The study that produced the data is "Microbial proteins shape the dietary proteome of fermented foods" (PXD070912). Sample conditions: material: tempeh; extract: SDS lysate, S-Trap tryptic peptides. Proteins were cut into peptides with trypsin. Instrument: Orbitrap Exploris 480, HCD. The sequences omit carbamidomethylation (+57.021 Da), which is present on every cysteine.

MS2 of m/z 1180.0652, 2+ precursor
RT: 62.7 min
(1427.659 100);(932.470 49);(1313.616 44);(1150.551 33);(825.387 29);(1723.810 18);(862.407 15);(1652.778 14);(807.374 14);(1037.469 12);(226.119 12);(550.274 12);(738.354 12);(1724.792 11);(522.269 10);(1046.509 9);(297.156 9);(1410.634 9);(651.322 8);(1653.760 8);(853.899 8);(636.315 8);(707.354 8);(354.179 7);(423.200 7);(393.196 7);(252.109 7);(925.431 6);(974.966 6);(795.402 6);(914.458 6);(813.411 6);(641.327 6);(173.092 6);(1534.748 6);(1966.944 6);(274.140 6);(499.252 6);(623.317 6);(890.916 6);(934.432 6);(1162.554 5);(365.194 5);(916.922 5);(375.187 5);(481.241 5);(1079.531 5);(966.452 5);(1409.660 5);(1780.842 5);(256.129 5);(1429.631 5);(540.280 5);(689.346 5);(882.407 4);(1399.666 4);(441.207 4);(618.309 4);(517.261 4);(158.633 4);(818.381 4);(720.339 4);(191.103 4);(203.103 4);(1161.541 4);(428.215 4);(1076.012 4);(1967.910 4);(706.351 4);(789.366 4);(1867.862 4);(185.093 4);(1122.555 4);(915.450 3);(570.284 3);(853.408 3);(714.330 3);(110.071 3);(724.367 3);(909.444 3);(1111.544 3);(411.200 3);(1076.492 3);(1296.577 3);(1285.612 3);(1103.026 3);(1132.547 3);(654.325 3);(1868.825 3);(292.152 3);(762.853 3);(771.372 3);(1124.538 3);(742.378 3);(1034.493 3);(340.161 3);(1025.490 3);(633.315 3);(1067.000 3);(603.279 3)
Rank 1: HNIGQTSSPDIYNPQAGSVTTAT (almost certain, 99%)
Chemical formula: C99H155N29O38; Calculated mass: 2358.1088 Da; Precursor error: +3.0 ppm; Share of listed intensity explained: 80%; Cleavages seen: 18 of 22; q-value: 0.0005; Cleavage: one end was not made by the enzyme; Order taken from the database: H1-N2, G4-Q5, P9-D10, A22-T23
Identified fragments:
ion	m/z
Imm-H	110.071
y2-H2O	173.092
int(SP)	185.093
y2	191.103
int(TT)	203.103
int(PQ)	226.119
b2	252.109
y3-H2O	274.140
y3	292.152
int(PQA)	297.156
int(NPQ)	340.161
int(PQAG)	354.179
b3	365.194
y4-H2O	375.187
y4	393.196
int(NPQA)	411.200
int(PQAGS)	441.207
int(PQAGSV)	540.280
b5	550.274
int(PDIYN)	603.279
y7-H2O	618.309
b6-H2O	633.315
y7	636.315
b6	651.322
y8-H2O	689.346
y8	707.354
b13^2	714.330
b7-H2O	720.339
b7	738.354
b14^2	762.853
b8-H2O	807.374
y9-NH3	818.381
b8	825.387
b16-H2O^2	853.408
b16-NH3^2	853.899
b16^2	862.407
b17-NH3^2	882.407
b17^2	890.916
y10-H2O	914.458
y10-NH3	915.450
b18-H2O^2	925.431
y10	932.470
b18^2	934.432
b19-H2O^2	974.966
b20-H2O^2	1025.490
b20^2	1034.493
b10	1037.469
y11	1046.509
b21-H2O^2	1076.012
b21-NH3^2	1076.492
a11	1122.555
b11-H2O	1132.547
b11	1150.551
a12	1285.612
b12-NH3	1296.577
b12	1313.616
a13	1399.666
b13-H2O	1409.660
b13-NH3	1410.634
b13	1427.659
y15	1534.748
b15	1652.778
b16	1723.810
b17	1780.842
b18	1867.862
b19	1966.944